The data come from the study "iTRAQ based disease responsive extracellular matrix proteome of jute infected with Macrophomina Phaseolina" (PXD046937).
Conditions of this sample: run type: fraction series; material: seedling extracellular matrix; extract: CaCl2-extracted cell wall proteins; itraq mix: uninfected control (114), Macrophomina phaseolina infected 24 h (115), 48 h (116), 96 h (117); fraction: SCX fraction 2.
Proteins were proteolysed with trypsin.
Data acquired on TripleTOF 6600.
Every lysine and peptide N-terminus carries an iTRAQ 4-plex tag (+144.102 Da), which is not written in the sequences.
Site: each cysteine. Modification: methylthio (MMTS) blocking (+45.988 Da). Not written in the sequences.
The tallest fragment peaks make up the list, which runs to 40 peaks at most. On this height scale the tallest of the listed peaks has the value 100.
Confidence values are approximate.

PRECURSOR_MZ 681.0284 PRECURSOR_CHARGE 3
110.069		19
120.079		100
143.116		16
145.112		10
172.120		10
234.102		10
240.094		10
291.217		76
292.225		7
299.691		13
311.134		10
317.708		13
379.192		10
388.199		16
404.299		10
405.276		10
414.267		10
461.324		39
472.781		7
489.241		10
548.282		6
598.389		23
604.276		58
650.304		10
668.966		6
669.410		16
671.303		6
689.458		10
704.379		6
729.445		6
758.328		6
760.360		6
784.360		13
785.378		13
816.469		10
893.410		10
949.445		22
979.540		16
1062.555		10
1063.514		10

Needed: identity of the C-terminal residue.
K, lysine.

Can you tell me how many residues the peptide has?
16 residues long.

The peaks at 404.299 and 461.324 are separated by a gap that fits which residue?
For a gap of 57.025, the match is glycine (G), with residue mass 57.021.

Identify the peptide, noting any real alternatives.
DGATDPTFLYFAHGLK
How sure: very high

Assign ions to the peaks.
291.217 y1; 404.299 y2; 461.324 y3; 598.389 y4; 299.691 y4^2; 669.410 y5; 816.469 y6; 979.540 y7; 388.199 b3; 489.241 b4; 604.276 b5; 949.445 b8; 784.360 b7-H2O; 110.069 immonium H; 120.079 immonium F; 145.112 whole tag

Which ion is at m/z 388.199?
The ion at m/z 388.199 is b3, corresponding to the first 3 residues (DGA), charge 1+.